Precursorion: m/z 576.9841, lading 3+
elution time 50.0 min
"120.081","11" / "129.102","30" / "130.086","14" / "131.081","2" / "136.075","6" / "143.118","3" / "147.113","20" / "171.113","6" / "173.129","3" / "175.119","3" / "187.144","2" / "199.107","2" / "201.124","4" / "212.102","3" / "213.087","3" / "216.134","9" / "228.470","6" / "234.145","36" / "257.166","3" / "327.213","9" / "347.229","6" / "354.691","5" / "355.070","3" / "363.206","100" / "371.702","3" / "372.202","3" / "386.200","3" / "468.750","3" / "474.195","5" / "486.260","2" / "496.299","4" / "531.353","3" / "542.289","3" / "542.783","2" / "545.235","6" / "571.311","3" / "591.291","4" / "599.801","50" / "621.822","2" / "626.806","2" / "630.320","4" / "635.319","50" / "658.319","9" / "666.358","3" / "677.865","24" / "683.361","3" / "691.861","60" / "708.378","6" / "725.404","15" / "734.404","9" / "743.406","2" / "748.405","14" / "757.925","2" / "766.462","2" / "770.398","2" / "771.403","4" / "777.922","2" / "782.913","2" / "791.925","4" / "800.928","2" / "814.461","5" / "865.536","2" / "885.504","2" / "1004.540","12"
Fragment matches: {"immonium F": 120.08, "y1-H2O+": 129.10, "y1-NH3+": 130.09, "y1+": 147.11, "internal SL-CO": 173.13, "internal SL": 201.12, "internal PN": 212.10, "internal PD": 213.09, "y2-H2O+": 216.13, "y2+": 234.15, "b4++": 257.17, "y3+": 347.23, "b6-NH3++": 354.69, "b6++": 363.21, "b8++": 468.75, "internal DPNF": 474.20, "b4-NH3+": 496.30, "y5+": 531.35, "b9++": 542.29, "internal PNFDA": 545.24, "prec-NH3+++": 571.31, "b10-NH3++": 591.29, "b10++": 599.80, "b11-NH3++": 626.81, "b11++": 635.32, "internal PNFDAL": 658.32, "y12-H2O++": 677.87, "b12++": 691.86, "b6-NH3+": 708.38, "b6+": 725.40, "y13-H2O++": 734.40, "y13++": 743.41, "b13++": 748.41, "y14-H2O++": 777.92, "b14-H2O++": 782.91, "b14++": 791.93, "y9+": 1004.54}
Match: RSLRPDPNFDALISK, 99%
Mods: none
Formula: C76H125N23O23
Calculated mass: 1727.9319 Da
Share of listed intensity explained: 86%
Bond coverage: 10 of 14

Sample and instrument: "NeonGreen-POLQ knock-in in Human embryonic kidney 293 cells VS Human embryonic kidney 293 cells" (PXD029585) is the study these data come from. The sample derives from Homo sapiens. Recorded for this sample: strain: HEK-293T; material: nuclear extract; extract: mNeonGreen-Trap immunoprecipitation. Protease used: trypsin. Precursors were fragmented using HCD; instrument: Orbitrap Exploris 480.